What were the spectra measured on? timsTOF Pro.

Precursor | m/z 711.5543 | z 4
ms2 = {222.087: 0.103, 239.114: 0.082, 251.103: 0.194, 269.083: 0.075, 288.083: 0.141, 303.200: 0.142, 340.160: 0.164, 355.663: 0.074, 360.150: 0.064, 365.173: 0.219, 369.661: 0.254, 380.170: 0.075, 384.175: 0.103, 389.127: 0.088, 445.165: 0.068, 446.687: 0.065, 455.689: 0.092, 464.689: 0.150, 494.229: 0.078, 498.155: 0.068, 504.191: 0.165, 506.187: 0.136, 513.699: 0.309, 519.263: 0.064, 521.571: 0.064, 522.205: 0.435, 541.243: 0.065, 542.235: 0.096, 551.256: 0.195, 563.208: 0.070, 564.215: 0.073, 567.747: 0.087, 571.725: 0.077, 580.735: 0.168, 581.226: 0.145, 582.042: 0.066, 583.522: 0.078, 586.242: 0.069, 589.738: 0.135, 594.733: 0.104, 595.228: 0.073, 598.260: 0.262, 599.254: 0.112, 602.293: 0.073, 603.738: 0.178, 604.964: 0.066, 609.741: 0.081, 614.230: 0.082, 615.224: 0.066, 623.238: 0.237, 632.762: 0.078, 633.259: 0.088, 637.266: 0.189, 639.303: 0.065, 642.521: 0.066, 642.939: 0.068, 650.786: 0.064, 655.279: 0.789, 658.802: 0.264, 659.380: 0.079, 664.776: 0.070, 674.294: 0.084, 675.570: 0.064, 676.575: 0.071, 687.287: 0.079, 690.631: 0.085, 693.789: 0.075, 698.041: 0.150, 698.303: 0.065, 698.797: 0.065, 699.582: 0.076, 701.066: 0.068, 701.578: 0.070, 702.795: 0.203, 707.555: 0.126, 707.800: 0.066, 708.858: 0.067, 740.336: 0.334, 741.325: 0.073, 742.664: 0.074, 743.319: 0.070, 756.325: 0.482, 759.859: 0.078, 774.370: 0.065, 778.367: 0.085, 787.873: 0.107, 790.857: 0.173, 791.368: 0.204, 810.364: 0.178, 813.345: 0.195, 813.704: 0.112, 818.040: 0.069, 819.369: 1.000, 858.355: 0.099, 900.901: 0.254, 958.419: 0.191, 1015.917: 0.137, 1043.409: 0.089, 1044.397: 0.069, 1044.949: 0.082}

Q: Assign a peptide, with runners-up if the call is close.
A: THTGSGGGTGDDYGTYNTHGGGGGM(+15.99)TGAVGK (near certain)

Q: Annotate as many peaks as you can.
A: b2 at 239.114; int GDD at 288.083; y3 at 303.200; b3 at 340.160; b9-H2O++ at 369.661; int TGDD at 389.127; b11-H2O++ at 455.689; b11++ at 464.689; y13-CH4SO++ at 519.263; b12++ at 522.205; b6 at 541.243; y13++ at 551.256; b13-H2O++ at 594.733; b7 at 598.260; b13++ at 603.738; b14-H2O++ at 623.238; b8-H2O at 637.266; b8 at 655.279; y15++ at 658.802; y16++ at 740.336; b9 at 756.325; y17++ at 790.857; y18-H2O++ at 810.364; b10 at 813.345; y18++ at 819.369; y19++ at 900.901; y20++ at 958.419; y21++ at 1015.917; b12 at 1043.409

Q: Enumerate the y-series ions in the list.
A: y3, y13, y15, y16, y17, y18, y19, y20 and y21.

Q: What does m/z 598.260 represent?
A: The m/z 598.260 peak is b7, meaning the first 7 residues (THTGSGG), charge 1+.